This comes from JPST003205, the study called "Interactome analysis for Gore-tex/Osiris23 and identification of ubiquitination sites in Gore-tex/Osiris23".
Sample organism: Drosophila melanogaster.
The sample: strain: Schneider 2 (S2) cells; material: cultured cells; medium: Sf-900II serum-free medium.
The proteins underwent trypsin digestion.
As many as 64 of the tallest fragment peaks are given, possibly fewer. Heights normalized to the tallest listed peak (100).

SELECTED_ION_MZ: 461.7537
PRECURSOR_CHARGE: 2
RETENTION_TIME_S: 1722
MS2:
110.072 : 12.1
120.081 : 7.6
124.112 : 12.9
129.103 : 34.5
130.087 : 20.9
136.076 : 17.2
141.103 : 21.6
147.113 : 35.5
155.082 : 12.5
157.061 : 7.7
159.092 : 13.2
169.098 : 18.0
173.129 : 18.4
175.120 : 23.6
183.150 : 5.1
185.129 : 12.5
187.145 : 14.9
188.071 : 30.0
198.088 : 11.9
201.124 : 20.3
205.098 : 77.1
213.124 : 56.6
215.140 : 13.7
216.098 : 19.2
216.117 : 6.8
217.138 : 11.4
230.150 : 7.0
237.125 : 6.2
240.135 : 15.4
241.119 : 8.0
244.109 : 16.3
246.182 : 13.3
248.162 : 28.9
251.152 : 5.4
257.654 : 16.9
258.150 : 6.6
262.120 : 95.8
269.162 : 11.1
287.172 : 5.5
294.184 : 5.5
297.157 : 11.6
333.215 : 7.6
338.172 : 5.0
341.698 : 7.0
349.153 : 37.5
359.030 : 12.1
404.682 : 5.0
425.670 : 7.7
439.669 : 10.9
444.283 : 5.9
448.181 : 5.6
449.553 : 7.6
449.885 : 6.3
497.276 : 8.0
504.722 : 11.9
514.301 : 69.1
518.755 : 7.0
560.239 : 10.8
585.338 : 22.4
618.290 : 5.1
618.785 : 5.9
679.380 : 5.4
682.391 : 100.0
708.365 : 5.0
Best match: KTQGVFDK [80%]
Precursor neutral mass: 921.493 Da
Labelled peaks: 514.301 is b5; 213.124 is b2-17; 147.113 is y1; 129.103 is y1-18; 130.087 is y1-17; 257.654 is b5(2+); 497.276 is b5-17; 120.081 is immonium F; 230.150 is b2; 338.172 is y6-18(2+)